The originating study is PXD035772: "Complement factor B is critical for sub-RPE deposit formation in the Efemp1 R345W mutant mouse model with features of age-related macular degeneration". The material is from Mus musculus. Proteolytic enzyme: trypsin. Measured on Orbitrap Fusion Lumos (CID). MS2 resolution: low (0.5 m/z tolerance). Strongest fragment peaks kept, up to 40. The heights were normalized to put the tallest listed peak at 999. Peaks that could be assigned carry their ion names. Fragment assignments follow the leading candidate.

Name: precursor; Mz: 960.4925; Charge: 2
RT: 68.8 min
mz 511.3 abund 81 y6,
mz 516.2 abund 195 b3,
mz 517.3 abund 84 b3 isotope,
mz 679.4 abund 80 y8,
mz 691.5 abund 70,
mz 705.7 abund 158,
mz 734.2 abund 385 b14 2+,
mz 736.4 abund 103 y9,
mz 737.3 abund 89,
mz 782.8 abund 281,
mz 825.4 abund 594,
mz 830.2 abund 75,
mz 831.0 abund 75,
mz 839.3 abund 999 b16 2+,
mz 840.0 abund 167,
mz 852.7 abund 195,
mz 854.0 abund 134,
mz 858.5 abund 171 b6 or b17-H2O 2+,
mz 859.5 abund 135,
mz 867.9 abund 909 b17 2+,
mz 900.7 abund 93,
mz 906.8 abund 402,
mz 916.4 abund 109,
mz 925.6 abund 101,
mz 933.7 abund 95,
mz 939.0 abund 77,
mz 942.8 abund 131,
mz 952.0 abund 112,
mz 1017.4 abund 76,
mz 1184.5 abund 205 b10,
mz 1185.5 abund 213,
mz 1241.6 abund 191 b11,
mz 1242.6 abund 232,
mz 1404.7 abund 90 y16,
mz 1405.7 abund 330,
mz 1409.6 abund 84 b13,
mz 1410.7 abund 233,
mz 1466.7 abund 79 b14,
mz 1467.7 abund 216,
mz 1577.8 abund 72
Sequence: [+229.1629]-NGDRGETGPAGPAGPIGPA (confidence 99%)
Formula: C78[13C]4H131N24[15N]O28
Calculated monoisotopic mass: 1918.9700 Da
Precursor error: +0.2 ppm
Cleavages seen: 7 of 18
Source protein: Collagen alpha-1(I) chain (Col1a1, P11087)
Protein positions: 1052-1070
Taxon: Mus musculus
Observed mass: 1918.970 Da
Termini: one end was not made by the enzyme
Stretches of unproven order: N1-D3, R4-A10, P12-A13, P15-I16, P18-A19